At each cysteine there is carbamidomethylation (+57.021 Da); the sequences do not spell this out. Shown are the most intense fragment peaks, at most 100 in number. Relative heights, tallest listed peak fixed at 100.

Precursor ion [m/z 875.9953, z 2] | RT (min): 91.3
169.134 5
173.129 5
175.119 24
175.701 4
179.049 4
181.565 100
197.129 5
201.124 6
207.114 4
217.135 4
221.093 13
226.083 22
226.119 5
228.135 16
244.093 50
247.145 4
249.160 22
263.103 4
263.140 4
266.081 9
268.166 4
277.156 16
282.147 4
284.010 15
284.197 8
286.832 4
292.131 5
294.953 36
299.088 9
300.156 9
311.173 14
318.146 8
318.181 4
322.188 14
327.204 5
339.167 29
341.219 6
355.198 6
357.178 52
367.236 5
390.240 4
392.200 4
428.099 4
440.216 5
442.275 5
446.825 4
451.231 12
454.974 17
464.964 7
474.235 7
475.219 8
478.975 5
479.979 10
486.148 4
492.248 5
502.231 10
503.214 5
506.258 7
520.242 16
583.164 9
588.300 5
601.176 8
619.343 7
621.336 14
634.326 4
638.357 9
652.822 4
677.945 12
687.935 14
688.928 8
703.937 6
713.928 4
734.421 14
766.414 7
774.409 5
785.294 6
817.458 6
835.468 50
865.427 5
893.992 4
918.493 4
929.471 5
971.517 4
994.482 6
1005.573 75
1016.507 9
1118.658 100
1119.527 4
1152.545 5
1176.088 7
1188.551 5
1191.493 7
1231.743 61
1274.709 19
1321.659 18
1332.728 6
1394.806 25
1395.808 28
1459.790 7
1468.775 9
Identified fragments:
175.119 y1
226.083 b2-H2O
228.135 NL internal
244.093 b2
249.160 LY-CO internal
277.156 LY internal
282.147 K(ac)E-H2O internal
284.197 IK(ac) internal
300.156 K(ac)E internal
322.188 y2
339.167 b3-H2O
357.178 b3
390.240 LYI internal
451.231 y3
492.248 a4
502.231 b4-H2O
503.214 b4-NH3
520.242 b4
621.336 y4
734.421 y5
817.458 y6-H2O
835.468 y6
1005.573 y7
1118.658 y8
1231.743 y9
1394.806 y10
1395.808 y10 iso1
First choice: ENLYIIK(ac)TLK(ac)EFR (confidence 90%)
PTMs: acetylation on K7 and acetylation on K10 | Molecular formula: C82H131N19O23 | Calculated monoisotopic mass: 1749.9665 Da | Precursor error: +5.4 ppm | Bond coverage: 11 of 12 | Protein's organism: Saccharomyces cerevisiae | Precursor neutral mass: 1749.976 Da

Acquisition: The sample comes from Saccharomyces cerevisiae. Experimental condition: material: cells; medium: medium lacking leucine and uracil. The digest was prepared with trypsin. The instrument in this experiment was Orbitrap Eclipse; ions were fragmented by HCD.